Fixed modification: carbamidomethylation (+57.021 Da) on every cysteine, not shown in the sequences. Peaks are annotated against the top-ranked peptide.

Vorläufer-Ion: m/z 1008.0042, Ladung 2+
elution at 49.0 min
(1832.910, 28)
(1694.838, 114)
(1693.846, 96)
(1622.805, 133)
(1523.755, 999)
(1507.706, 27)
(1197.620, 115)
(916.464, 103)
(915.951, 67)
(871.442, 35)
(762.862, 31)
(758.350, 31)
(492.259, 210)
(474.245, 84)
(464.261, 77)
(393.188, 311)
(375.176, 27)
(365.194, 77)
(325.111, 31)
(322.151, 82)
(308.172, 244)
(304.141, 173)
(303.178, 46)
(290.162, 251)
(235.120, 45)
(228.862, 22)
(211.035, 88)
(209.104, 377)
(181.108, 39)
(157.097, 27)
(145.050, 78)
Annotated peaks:
m/z 303.178: y2 +QR
m/z 758.350: y5 +YYE
m/z 871.442: y6 +I
m/z 1197.620: y9 +LNV
m/z 1523.755: y12 +PND
m/z 1622.805: y13 +V
m/z 1693.846: y14 +A
m/z 915.951: y15++ +H
m/z 322.151: b3 +SPH
m/z 393.188: b4 +A
m/z 492.259: b5 +V
m/z 304.141: b3-H2O
m/z 375.176: b4-H2O
m/z 474.245: b5-H2O
m/z 1694.838: b15-H2O
m/z 157.097: a2
m/z 365.194: a4
m/z 464.261: a5
m/z 181.108: HA-CO internal
m/z 209.104: HA internal
m/z 235.120: PH internal
m/z 308.172: HAV internal
Sequence: SPHAVPNDLNVIYYEQR
P(correct): 0.99
Modifications: none
Formula: C90H135N25O28
Monoisotopic mass: 2013.9908 Da
Intensity explained: 84%
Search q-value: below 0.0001
Taxon: Brucella abortus
Residues whose order the peaks leave open: S1-P2, P6-D8, L9-V11, Y13-E15, Q16-R17

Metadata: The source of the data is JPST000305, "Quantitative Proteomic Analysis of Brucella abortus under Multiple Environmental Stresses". Sample species: Brucella abortus. Recorded for this sample: strain: 104-M; material: cells. Enzyme used for proteolysis: trypsin. Acquisition instrument: Q Exactive.